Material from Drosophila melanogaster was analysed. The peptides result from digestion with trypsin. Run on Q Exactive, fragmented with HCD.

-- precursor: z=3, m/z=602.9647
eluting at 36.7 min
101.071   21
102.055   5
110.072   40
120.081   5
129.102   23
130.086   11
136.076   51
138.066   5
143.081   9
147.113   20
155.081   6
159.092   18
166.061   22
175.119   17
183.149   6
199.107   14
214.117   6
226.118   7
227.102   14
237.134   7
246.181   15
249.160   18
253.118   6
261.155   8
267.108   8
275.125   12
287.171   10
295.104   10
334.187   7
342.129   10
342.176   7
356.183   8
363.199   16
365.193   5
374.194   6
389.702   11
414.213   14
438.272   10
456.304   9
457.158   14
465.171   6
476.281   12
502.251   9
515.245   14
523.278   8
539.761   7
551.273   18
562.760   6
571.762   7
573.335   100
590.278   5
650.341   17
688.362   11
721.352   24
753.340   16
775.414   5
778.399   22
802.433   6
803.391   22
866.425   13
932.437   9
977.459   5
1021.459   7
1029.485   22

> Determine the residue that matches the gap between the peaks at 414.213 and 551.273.
The spacing of 137.060 matches histidine (H), whose residue mass is 137.059.

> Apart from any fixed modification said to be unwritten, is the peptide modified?
Modifications to report: none.

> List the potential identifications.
{"YLHHVQPEDDPLSTR": 0.99}

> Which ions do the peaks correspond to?
101.071 imm(Q), 102.055 imm(E), 110.072 imm(H), 136.076 imm(Y), 175.119 y1, 199.107 PE-CO internal, 226.118 QP internal, 227.102 PE internal, 237.134 HV internal, 249.160 a2, 275.125 HH internal, 287.171 y5++, 342.129 PED internal, 363.199 y3, 365.193 HVQ internal, 374.194 HHV internal, 389.702 b6++, 414.213 b3, 457.158 PEDD internal, 476.281 y4, 502.251 HHVQ internal, 515.245 y9++, 523.278 a4, 551.273 b4, 573.335 y5, 650.341 b5, 688.362 y6, 778.399 b6, 803.391 y7, 932.437 y8, 1029.485 y9